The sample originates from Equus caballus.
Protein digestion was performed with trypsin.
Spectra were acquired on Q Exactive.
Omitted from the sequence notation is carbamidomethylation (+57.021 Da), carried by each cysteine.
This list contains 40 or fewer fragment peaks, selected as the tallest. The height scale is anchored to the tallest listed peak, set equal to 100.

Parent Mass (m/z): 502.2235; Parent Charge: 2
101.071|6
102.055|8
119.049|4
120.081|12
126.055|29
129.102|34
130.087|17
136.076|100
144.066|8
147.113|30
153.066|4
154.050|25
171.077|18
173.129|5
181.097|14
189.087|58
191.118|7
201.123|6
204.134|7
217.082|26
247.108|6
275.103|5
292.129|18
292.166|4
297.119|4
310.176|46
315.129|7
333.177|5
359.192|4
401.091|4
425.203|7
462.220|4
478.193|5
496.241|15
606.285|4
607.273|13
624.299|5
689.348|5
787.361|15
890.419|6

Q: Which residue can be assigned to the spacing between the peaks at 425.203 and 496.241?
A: The gap amounts to 71.038; the matching residue is alanine (A) at residue mass 71.037.

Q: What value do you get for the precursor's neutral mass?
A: The calculation (m/z − 1.00728) × 2 returns 1002.432 Da.

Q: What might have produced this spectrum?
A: SEYQADYK
Match confidence: 99%

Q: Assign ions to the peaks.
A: 101.071 -> Q immonium, 102.055 -> E immonium, 129.102 -> y(1)-H2O, 130.087 -> y(1)-NH3, 136.076 -> Y immonium, 147.113 -> y(1), 189.087 -> a(2), 217.082 -> b(2), 292.129 -> int(YQ), 292.166 -> y(2)-H2O, 310.176 -> y(2), 315.129 -> int(QAD), 425.203 -> y(3), 478.193 -> int(YQAD), 496.241 -> y(4), 606.285 -> y(5)-H2O, 607.273 -> y(5)-NH3, 624.299 -> y(5), 787.361 -> y(6)

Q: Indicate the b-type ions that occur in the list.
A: b2.

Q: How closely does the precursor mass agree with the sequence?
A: Error in ppm: +3.0 (calculated m/z 502.2220).

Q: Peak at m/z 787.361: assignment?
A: At m/z 787.361 the ion is y(6), which denotes the last 6 residues (YQADYK), charge 1+.

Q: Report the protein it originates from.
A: Apolipoprotein B (APOB, A0A3Q2HRX3), residues 1594 to 1601.